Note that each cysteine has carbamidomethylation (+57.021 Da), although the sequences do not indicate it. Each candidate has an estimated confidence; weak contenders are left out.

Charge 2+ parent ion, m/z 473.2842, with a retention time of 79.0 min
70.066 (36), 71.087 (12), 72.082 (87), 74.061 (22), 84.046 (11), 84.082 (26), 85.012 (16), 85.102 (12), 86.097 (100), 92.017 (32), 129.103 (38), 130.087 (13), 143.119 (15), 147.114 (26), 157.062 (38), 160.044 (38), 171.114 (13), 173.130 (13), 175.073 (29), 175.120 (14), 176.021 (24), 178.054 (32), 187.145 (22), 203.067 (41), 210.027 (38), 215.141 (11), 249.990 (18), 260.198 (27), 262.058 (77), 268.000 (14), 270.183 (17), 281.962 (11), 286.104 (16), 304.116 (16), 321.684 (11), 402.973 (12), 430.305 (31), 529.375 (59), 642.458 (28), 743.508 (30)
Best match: SDTIVGILK [secure, 99%]
Mods: none
Molecular formula: C42H76N10O14
Calculated monoisotopic mass: 944.5542 Da
Error: -0.4 ppm
Share of listed intensity explained: 59%
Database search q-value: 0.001
Explained peaks:
y1: 147.114
y2: 260.198
y4: 430.305
y5: 529.375
y6: 642.458
y7: 743.508
b2: 203.067
b3: 304.116
y1-H2O: 129.103
y1-NH3: 130.087
b3-H2O: 286.104
a2: 175.073
int GI-CO: 143.119
int GI: 171.114
int TI-CO: 187.145
int TI: 215.141
int IVG: 270.183
imm. V: 72.082
imm. T: 74.061
imm. K-NH3: 84.082
imm. L/I: 86.097

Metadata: The digest was prepared with trypsin. Instrument | Q Exactive.